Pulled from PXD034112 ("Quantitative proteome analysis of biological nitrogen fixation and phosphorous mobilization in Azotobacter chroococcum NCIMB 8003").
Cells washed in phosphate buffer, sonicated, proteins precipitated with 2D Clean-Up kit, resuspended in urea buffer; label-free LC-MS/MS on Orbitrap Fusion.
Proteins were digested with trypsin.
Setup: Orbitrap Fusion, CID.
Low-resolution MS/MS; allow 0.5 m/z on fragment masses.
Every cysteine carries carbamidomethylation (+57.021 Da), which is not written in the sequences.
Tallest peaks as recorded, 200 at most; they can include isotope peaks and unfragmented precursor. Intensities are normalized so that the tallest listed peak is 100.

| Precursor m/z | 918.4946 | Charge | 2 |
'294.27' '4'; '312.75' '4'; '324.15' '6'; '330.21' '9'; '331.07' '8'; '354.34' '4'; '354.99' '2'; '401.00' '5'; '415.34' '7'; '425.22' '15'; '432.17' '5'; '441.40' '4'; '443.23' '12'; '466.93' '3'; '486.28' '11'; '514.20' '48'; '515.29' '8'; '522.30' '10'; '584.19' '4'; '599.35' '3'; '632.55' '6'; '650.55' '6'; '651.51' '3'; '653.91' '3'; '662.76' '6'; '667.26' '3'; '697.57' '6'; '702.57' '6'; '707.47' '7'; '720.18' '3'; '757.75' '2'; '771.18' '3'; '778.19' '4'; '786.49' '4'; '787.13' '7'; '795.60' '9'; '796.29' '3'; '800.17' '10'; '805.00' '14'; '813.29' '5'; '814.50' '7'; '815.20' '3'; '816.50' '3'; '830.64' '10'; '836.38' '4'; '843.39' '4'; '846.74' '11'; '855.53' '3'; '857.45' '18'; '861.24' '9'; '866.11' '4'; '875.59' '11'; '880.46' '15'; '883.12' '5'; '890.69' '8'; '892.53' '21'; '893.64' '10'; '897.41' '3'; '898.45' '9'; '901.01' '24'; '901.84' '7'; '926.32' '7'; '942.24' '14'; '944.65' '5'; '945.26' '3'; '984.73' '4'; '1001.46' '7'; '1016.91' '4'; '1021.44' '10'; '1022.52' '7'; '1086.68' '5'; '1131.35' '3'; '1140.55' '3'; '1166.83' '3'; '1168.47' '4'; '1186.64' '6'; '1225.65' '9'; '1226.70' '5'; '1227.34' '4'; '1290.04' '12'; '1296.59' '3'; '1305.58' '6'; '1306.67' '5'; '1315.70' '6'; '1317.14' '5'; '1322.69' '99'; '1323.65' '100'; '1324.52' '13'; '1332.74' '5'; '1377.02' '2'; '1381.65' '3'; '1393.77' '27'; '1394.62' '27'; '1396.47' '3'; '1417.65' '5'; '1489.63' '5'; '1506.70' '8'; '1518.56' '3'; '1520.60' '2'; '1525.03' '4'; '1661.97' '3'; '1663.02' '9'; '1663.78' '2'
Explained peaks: y(4) (522.30) | y(8) (892.53) | y(9) +E (1021.44) | y(11) +GF (1225.65) | y(12) +P (1322.69) | y(13) +A (1393.77) | y(16)^2+ +GKI (846.74) | b(4) (330.21) | b(5) +I (443.23) | b(6) +A (514.20) | b(10) (944.65) | b(11) +G (1001.46) | b(13) +GQ (1186.64) | b(17) (1661.97) | y(12)-NH3 (1305.58) | b(14)-H2O (1296.59) | a(5) (415.34) | a(6) (486.28) | y(3) or b(5)-H2O (425.22) | b(6) M+1 (515.29) | y(8) M+1 (893.64) | y(9) M+1 (1022.52) | y(11) M+1 (1226.70) | y(12)-NH3 M+1 (1306.67) | y(12) M+1 (1323.65)
Ranking:
1. SGGKIAPGFEGGQQPLHR: near certain, 99%
Chemical formula: C80H126N26O24
Monoisotopic mass: 1834.9438 Da
Mass error: +16.8 ppm
Share of listed intensity explained: 49%
Bond coverage: 11 of 17
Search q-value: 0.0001
Precursor neutral mass: 1834.975 Da
Residues whose order the peaks leave open: S1-G2, G3-K4, G8-F9, G12-Q13, P15-H17